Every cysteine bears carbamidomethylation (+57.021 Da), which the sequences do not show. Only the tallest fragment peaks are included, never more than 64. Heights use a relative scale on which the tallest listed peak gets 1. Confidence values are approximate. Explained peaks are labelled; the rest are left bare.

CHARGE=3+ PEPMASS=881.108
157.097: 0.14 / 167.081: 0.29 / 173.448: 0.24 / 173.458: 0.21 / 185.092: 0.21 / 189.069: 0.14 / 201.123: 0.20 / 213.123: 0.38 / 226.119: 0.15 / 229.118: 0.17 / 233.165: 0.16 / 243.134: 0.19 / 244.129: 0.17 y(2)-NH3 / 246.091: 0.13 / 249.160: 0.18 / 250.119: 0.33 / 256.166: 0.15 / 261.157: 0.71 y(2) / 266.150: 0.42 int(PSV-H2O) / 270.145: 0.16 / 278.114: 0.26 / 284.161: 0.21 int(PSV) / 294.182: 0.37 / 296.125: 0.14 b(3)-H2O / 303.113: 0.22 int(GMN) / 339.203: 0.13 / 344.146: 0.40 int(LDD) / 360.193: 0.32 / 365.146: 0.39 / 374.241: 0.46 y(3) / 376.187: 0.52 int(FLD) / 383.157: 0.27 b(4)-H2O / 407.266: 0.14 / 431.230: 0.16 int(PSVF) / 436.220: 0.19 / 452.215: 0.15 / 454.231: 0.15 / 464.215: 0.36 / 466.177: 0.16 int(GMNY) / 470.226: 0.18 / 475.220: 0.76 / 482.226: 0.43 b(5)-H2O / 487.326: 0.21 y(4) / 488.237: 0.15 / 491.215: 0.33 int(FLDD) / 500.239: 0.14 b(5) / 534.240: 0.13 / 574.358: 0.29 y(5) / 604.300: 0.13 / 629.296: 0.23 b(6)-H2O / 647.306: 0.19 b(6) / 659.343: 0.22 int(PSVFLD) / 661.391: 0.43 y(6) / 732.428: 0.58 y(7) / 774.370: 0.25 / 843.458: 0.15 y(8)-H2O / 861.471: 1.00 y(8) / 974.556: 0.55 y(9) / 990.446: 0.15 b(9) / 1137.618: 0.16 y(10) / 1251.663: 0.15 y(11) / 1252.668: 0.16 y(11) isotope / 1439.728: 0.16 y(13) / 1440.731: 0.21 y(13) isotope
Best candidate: ESPSVFLDDLVGMNYIEASSLLNK, probability 0.99
Chemical formula: C117H185N27O40S | Calculated mass: 2640.2993 Da | Bonds covered: 14 of 23 | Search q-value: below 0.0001 | Protein: PASTA domain protein (HMPREF0397_0327, D5RAU2) | Position in protein: 131-154 | Taxon: Fusobacterium nucleatum | Observed mass: 2640.302 Da

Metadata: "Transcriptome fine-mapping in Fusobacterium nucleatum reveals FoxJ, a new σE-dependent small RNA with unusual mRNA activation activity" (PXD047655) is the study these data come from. Species sampled: Fusobacterium nucleatum subsp. nucleatum ATCC 23726. Conditions of this sample: strain: ATCC 23726; material: cells; genome: NZ_CP028109.1. Proteolysis was carried out with trypsin. Run on Orbitrap Fusion, fragmented with HCD.